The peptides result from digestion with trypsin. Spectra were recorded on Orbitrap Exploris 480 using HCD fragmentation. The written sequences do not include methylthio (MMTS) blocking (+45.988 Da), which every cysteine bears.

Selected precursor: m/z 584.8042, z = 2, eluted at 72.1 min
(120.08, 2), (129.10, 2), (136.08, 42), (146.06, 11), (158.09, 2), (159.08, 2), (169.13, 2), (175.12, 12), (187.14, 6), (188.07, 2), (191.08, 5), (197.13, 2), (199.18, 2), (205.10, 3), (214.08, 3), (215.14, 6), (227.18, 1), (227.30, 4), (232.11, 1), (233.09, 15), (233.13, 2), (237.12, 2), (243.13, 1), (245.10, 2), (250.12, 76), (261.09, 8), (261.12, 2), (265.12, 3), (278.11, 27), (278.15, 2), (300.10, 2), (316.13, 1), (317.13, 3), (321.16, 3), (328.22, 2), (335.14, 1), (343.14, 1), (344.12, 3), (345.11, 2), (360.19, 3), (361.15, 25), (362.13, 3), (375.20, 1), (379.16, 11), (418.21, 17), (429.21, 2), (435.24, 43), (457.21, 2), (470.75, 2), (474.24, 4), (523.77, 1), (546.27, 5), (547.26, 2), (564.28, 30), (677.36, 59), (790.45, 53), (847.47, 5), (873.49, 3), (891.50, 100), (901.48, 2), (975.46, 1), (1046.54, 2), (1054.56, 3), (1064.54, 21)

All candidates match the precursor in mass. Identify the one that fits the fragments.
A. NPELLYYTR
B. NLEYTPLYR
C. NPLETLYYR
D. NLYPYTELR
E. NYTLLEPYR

E = NYTLLEPYR.

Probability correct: 0.99
Labelled peaks: 891.50 y7, 250.12 a2, 677.36 y5, 790.45 y6, 435.24 y3, 136.08 immonium Y, 564.28 y4, 278.11 b2, 361.15 b3-18, 418.21 y3-17, 175.12 y1, 379.16 b3, 261.09 b2-17, 187.14 internal TL-28, 215.14 internal TL, 546.27 y4-18, 474.24 b4-18, 362.13 b3-17, 873.49 y7-18, 321.16 y2-17, 1054.56 y8, 265.12 internal YT, 197.13 internal TL-18, 261.12 internal PY, 233.13 internal PY-28, 237.12 internal YT-28, 328.22 internal TLL, 199.18 internal LL-28, 158.09 y1-17, 243.13 internal LE, 227.18 internal LL